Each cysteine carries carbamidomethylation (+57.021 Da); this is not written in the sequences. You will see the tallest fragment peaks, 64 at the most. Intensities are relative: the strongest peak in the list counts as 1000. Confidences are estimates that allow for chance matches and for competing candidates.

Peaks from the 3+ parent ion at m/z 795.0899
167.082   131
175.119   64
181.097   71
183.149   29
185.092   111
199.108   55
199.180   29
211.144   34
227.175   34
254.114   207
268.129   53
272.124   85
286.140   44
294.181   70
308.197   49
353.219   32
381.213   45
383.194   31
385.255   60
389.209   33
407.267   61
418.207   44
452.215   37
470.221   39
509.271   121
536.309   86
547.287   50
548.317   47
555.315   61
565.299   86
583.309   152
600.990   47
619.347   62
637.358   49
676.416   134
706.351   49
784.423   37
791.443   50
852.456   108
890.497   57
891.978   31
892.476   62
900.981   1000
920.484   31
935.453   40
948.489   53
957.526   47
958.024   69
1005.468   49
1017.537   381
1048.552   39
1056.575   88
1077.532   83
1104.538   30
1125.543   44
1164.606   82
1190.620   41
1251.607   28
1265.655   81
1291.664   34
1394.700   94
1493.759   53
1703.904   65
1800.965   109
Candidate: PSSPTLPPLVETFPEDKYPLR
Certainty: very high, 99%
Mods: none
Chemical formula: C111H171N25O33
Theoretical neutral mass: 2382.2471 Da
Matched intensity: 81%
Bond coverage: 16 of 20
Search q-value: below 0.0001
Species: Ectocarpus siliculosus
Residues whose order the peaks leave open: P1-S2, P4-T5, P8-L9, P19-L20
Assignments: 900.981 is y15++ | 1017.537 is y8 | 254.114 is b3-H2O | 583.309 is b6 | 676.416 is y5 | 167.082 is b2-H2O | 509.271 is y8++ | 185.092 is b2 | 1800.965 is y15 | 852.456 is y14++ | 1394.700 is y11 | 1056.575 is y18++ | 565.299 is b6-H2O | 536.309 is int(PPLVE) | 272.124 is b3 | 1164.606 is y9 | 1265.655 is y10 | 181.097 is int(PT-H2O) | 958.024 is y16++ 13C | 1703.904 is y14 | 175.119 is y1 | 892.476 is y15-NH3++ | 407.267 is int(PPLV) | 555.315 is a6 | 385.255 is y3 | 890.497 is b9 | 199.108 is int(PT) | 268.129 is int(SPT-H2O) | 1493.759 is y12 | 791.443 is y6 | 637.358 is int(PPLVET) | 308.197 is int(LPP) | 548.317 is y4 | 957.526 is y16++ | 286.140 is int(SPT) | 470.221 is b5 | 452.215 is b5-H2O | 211.144 is int(LP) | 891.978 is y15-H2O++ | 920.484 is y7 | 183.149 is int(LP-CO)

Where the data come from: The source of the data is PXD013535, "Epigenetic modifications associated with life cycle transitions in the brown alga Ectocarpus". Sample from Ectocarpus siliculosus. The proteins had been digested by trypsin. Fragmentation: HCD; instrument: Q Exactive HF-X.